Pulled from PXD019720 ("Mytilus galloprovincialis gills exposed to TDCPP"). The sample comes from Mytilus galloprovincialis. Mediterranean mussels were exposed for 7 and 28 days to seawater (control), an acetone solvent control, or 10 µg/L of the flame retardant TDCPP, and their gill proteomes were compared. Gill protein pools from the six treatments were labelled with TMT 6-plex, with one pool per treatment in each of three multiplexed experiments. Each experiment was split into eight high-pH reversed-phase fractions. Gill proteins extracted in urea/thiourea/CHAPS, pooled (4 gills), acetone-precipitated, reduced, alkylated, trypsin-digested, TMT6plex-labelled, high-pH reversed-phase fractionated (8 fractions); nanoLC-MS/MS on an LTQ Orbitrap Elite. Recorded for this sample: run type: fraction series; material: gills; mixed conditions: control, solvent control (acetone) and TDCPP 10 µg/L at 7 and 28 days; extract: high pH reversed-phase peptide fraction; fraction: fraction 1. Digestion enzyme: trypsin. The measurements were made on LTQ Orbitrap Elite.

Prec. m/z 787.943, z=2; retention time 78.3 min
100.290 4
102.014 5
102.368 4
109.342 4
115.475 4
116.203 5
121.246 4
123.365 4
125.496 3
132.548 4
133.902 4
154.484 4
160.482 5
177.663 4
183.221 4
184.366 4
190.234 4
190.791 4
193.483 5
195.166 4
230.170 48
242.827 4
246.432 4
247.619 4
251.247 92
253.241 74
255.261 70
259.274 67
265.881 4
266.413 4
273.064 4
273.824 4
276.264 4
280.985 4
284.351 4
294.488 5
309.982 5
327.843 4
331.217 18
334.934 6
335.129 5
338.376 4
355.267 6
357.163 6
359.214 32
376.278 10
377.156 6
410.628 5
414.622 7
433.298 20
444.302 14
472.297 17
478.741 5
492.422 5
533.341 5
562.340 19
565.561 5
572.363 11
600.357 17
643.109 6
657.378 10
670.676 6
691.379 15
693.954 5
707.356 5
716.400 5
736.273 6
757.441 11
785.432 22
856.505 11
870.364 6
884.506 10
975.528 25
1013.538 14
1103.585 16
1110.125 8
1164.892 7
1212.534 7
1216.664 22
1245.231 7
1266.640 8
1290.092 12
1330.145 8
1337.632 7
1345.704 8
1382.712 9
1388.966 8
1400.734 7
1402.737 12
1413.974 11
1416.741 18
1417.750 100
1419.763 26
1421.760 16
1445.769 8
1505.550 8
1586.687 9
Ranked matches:
#1 (tmt)-ELQGQVEEGK(tmt) (confidence 99%)
Chemical formula: C62[13C]8H117N15[15N]2O23
Calculated monoisotopic mass: 1573.8717 Da
Share of listed intensity explained: 30%
From protein: Peroxin-19 (MGAL_10B046529, A0A8B6H8H9)
Location: 379-388
Organism: Mytilus galloprovincialis
Observed mass: 1573.871 Da
Stretches of unproven order: none
Fragment matches: 376.28 (y1 +K(tmt)); 433.30 (y2 +G); 562.34 (y3 +E); 691.38 (y4 +E); 975.53 (y7 +GQV); 1103.59 (y8 +Q); 1216.66 (y9 +L); 359.21 (b1 +(tmt)-E); 472.30 (b2 +L); 600.36 (b3 +Q); 657.38 (b4 +G); 785.43 (b5 +Q); 884.51 (b6 +V); 1013.54 (b7 +E); 331.22 (a1); 444.30 (a2); 572.36 (a3); 757.44 (a5); 856.51 (a6); 230.17 (intact tag)